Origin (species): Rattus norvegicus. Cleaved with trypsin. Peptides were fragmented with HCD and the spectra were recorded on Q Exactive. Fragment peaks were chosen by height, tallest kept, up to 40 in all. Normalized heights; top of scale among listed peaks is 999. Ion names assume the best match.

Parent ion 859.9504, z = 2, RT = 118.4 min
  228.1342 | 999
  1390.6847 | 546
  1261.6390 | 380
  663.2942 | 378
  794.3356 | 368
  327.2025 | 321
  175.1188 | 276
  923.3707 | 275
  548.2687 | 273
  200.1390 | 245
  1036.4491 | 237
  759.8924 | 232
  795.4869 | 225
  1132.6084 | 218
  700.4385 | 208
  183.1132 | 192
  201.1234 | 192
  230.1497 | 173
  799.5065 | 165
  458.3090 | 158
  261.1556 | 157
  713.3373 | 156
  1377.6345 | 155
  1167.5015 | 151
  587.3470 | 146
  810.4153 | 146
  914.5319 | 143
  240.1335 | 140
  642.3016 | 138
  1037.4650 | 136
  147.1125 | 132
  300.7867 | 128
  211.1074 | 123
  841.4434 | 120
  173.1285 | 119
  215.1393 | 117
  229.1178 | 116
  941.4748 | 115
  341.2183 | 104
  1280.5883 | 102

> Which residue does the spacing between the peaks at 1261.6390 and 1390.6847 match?
A gap of 129.0457 fits glutamate (E), residue mass 129.0426.

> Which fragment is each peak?
a2 (173.1285), y1 (175.1188), b2-H2O (183.1132), b2 (201.1234), y4 (458.3090), y5 (587.3470), y6 (700.4385), y12++ (759.8924), y7 (799.5065), y13++ (810.4153), y8 (914.5319), y9 (1132.6084), y10 (1261.6390), y11 (1390.6847)

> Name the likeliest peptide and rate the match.
VTKEEW(diox)DVIEGLIR
Conf.: 0.90
Alternatives: -

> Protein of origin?
2,4-dienoyl-CoA reductase [(3E)-enoyl-CoA-producing], mitochondrial (Decr1, Q64591), residues 317 to 330.

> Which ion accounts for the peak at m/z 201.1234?
The m/z 201.1234 peak is b2, meaning the first 2 residues (VT), charge 1+.

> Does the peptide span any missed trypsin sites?
Cleavage was missed after K3, for a total of 1.